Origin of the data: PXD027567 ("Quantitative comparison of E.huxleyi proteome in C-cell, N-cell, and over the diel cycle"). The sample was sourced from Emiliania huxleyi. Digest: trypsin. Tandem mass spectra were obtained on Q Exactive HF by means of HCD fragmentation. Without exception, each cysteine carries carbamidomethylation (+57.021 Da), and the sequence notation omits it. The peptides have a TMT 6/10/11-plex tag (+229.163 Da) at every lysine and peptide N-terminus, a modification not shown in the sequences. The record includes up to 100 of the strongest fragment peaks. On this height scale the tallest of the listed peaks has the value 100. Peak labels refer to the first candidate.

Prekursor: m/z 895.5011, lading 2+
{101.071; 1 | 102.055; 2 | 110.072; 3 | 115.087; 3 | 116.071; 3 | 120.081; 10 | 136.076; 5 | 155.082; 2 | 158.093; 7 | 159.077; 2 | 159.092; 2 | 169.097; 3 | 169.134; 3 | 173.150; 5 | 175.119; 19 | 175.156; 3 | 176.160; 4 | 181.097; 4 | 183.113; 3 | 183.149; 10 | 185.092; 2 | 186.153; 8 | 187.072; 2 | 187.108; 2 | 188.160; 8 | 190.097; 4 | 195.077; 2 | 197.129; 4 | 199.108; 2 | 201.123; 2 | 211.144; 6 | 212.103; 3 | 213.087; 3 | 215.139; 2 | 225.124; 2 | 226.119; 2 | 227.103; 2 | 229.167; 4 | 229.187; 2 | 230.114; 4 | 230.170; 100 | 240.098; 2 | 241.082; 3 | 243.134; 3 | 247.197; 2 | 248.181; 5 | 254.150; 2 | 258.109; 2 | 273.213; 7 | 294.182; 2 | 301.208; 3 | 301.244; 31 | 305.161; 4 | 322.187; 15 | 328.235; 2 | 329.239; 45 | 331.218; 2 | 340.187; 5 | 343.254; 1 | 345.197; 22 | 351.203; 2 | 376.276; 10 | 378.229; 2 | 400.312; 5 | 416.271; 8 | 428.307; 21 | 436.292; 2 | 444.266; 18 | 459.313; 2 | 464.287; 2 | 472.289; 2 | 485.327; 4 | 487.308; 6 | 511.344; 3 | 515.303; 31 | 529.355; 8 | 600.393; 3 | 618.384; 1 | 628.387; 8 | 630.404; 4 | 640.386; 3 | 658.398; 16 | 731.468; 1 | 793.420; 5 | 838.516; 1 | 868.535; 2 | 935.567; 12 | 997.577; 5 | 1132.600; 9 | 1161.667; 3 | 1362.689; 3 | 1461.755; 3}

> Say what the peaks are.
y1 +R at 175.12, y2 +F at 322.19, y6 at 793.42, y9 +PLE at 1132.60, y11 +TE at 1362.69, y12 +V at 1461.76, b1 +V at 329.24, b2 +V at 428.31, b3 +T at 529.36, b4 +E at 658.40, b6 +PL at 868.54, b7 +E at 997.58, y1-NH3 at 158.09, y2-NH3 at 305.16, b3-H2O at 511.34, b4-H2O at 640.39, a1 at 301.24, a2 at 400.31, a4 at 630.40, internal EPL at 340.19, imm. Q at 101.07, imm. E at 102.06, imm. F at 120.08, whole tag at 230.17

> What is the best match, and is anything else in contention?
VVTEPLELTQEFR (confidence 0.99)

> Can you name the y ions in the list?
y1, y2, y6, y9, y11 and y12.

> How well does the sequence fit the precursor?
With a calculated m/z of 895.4985, the error comes to +2.9 ppm.

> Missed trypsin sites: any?
No missed cleavages.

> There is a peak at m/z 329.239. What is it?
The ion at m/z 329.239 is b1, corresponding to the first residue (V), charge 1+.